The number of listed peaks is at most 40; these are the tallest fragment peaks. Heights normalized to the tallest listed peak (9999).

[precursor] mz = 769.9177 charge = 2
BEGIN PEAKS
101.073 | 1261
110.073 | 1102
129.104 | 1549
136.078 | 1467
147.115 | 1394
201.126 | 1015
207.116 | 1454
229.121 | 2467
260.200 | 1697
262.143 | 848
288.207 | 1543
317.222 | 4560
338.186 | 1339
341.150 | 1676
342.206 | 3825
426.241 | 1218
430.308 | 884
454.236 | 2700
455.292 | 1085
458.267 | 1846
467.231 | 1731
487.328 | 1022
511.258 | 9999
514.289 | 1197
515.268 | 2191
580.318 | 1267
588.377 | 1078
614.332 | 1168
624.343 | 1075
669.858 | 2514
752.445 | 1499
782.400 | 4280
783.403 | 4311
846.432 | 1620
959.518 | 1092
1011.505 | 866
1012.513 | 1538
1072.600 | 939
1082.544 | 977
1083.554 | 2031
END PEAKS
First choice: SIHELLGETTPVDK (prob. 99%)
Precursor mass error: +14.3 ppm
Explained intensity: 24%
From protein: CDP-glycerol:poly(Glycerophosphate) glycerophosphotransferase (C122C_1347, A0ABM9V7V1)
Location: 766-779
Organism: Leuconostoc gasicomitatum
Peak assignments: 110.073 is Imm-H, 129.104 is y1-H2O, 147.115 is y1, 201.126 is b2, 262.143 is y2, 338.186 is b3, 458.267 is y4, 467.231 is b4, 580.318 is b5, 669.858 is y12++, 846.432 is y8, 959.518 is y9, 1072.600 is y10
Probable co-eluting peptide: DILIATQPGNPQNR/2 at m/z 768.92, with 229.121 is b2, 342.206 is b3, 455.292 is b4, 782.400 is y7, 1011.505 is y9, 1082.544 is y10

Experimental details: The sample: material: bacterial cells; medium: meat simulation medium; time: exponential growth phase. Cleaved with trypsin. Acquisition: HCD on Q Exactive HF-X.